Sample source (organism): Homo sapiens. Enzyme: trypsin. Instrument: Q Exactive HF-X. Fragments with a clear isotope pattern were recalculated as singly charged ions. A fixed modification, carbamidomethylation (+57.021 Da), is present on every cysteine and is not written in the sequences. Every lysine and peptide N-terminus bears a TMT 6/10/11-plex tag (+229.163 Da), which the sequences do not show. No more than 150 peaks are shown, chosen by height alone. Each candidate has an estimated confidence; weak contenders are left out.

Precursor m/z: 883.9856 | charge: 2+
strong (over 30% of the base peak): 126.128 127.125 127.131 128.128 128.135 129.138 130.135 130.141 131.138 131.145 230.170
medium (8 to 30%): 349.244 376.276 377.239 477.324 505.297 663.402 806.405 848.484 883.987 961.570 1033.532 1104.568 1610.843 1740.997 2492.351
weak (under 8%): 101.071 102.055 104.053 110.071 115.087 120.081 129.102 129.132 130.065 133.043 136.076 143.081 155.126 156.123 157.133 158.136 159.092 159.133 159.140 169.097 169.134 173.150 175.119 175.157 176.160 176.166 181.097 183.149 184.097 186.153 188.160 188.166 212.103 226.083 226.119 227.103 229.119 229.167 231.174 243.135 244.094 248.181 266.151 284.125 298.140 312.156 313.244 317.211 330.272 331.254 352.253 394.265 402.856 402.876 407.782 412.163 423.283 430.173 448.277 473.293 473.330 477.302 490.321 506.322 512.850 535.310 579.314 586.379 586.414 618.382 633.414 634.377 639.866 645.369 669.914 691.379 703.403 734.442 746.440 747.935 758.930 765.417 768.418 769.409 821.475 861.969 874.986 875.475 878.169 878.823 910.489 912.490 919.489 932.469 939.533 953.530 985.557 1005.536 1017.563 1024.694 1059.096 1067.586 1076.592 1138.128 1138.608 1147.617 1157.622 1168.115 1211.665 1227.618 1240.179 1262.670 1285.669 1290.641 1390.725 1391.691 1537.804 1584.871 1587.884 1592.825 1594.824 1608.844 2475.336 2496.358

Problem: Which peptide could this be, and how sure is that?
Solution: FQWDLNAWTK 99%

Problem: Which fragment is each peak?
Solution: 101.071 is imm Q, 120.081 is imm F, 126.128 is reporter ion, 127.125 is reporter ion, 127.131 is reporter ion, 128.128 is reporter ion, 128.135 is reporter ion, 129.132 is reporter ion, 129.138 is reporter ion, 130.135 is reporter ion, 130.141 is reporter ion, 131.138 is reporter ion, 131.145 is reporter ion, 159.092 is imm W, 229.119 is int. DL, 230.170 is whole tag, 231.174 is whole tag 13C, 349.244 is a1, 376.276 is y1, 377.239 is b1, 430.173 is int. QWD, 477.302 is a2, 477.324 is y2, 505.297 is b2, 663.402 is y3, 691.379 is b3, 734.442 is y4, 806.405 is b4, 848.484 is y5, 874.986 is precursor-18^2, 875.475 is precursor-17^2, 883.987 is precursor^2, 919.489 is b5, 961.570 is y6, 1005.536 is a6, 1033.532 is b6, 1076.592 is y7, 1104.568 is b7, 1262.670 is y8, 1290.641 is b8, 1390.725 is y9, 1391.691 is b9